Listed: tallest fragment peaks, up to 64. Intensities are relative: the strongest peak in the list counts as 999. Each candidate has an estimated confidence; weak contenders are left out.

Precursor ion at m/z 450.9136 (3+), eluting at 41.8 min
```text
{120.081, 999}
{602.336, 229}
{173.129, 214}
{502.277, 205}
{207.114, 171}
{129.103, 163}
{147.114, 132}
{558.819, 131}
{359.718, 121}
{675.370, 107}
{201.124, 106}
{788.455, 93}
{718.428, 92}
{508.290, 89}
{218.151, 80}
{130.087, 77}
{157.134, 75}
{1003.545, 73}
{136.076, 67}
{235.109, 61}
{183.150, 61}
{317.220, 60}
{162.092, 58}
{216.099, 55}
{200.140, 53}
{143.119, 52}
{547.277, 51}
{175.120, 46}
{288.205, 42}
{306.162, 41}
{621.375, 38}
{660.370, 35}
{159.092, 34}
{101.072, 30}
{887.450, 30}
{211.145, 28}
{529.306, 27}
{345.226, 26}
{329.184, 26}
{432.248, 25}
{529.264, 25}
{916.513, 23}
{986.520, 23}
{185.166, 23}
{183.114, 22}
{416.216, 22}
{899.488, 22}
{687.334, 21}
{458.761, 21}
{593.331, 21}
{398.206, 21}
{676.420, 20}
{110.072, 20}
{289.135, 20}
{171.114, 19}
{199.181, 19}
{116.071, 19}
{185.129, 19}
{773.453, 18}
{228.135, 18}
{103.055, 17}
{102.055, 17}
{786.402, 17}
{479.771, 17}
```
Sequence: FSLSQIKDDVAK (prob. 0.99)
Mods: none | Error: -0.1 ppm | Backbone bonds with an ion: 11 of 11
Peaks accounted for:
| m/z | ion |
|---|---|
| 120.081 | imm F |
| 602.336 | y11^2+ |
| 502.277 | y9^2+ |
| 207.114 | a2 |
| 129.103 | y1-18 |
| 147.114 | y1 |
| 558.819 | y10^2+ |
| 675.370 | y6 |
| 201.124 | y2-17 |
| 788.455 | y7 |
| 218.151 | y2 |
| 130.087 | y1-17 |
| 1003.545 | y9 |
| 235.109 | b2 |
| 317.220 | y3 |
| 216.099 | int. SQ |
| 200.140 | y2-18 |
| 143.119 | int. VA-28 |
| 547.277 | y5 |
| 101.072 | imm Q |
| 329.184 | y6-18^2+ |
| 432.248 | y4 |
| 529.264 | y5-18 |
| 916.513 | y8 |
| 986.520 | y9-17 |
| 416.216 | int. SLSQ |
| 899.488 | y8-17 |
| 458.761 | y8^2+ |
| 593.331 | y11-18^2+ |
| 171.114 | int. VA |

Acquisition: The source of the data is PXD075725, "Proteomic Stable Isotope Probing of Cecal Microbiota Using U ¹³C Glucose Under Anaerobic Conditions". Recorded for this sample: organism: mouse cecal microbiota; treatment: 100% U-13C glucose labelling; medium: deoxygenated M9 medium with 0.3 g/L sodium thioglycolate; setting: anaerobic incubation. The protease used was trypsin. Note that the data were acquired on Orbitrap Fusion Lumos with HCD fragmentation.